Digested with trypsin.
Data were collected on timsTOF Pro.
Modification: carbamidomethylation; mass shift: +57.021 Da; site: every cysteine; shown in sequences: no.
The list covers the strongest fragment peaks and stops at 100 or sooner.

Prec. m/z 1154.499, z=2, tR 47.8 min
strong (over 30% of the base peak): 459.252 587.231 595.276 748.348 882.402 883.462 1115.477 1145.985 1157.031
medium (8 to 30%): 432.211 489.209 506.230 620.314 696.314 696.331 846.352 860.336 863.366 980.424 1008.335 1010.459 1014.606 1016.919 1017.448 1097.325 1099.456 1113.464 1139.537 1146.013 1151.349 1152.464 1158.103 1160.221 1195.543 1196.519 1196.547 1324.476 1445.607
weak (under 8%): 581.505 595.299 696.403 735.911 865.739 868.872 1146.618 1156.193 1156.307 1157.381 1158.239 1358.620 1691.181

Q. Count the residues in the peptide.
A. 18 residues long.

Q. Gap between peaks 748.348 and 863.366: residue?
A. The distance between the peaks is 115.018, which fits the residue mass of aspartate (D), 115.027.

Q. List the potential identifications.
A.
  YLNDLEDSYGQQWTYEQR, near certain

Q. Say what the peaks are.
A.
m/z 1145.99: parent-NH3^2+
m/z 595.28: y4
m/z 882.40: y6
m/z 748.35: b6
m/z 846.35: b7-NH3
m/z 1010.46: y7
m/z 432.21: y3
m/z 506.23: b4
m/z 696.33: y5
m/z 1196.55: y9 isotope
m/z 1195.54: y9
m/z 1113.46: b9
m/z 1445.61: y11
m/z 1152.46: b10-H2O
m/z 863.37: b7
m/z 1358.62: y10